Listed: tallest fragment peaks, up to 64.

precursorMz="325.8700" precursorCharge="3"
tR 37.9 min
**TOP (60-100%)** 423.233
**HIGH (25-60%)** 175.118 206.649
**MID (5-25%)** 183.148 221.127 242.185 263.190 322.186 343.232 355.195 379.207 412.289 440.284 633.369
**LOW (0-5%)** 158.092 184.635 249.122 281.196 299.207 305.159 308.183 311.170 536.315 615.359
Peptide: LKTPITFR 0.99
Molecular formula: C46H78N12O11
Theoretical neutral mass: 974.5913 Da
Precursor error: -3.2 ppm
Share of listed intensity explained: 71%
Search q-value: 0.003
Taxon: Homo sapiens
Fragment matches:
- 158.092: y1-NH3+
- 175.118: y1+
- 221.127: TF-CO internal
- 242.185: b2+
- 249.122: TF internal
- 305.159: y2-NH3+
- 308.183: y5-H2O++
- 322.186: y2+
- 343.232: b3+
- 412.289: a4+
- 423.233: y3+
- 440.284: b4+
- 536.315: y4+
- 615.359: y5-H2O+
- 633.369: y5+

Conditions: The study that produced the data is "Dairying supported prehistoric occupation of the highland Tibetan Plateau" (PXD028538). The sample is from Homo sapiens. The sample: extract: SP3 protein extraction, tryptic peptides. The protease here was trypsin. Instrument | Q Exactive.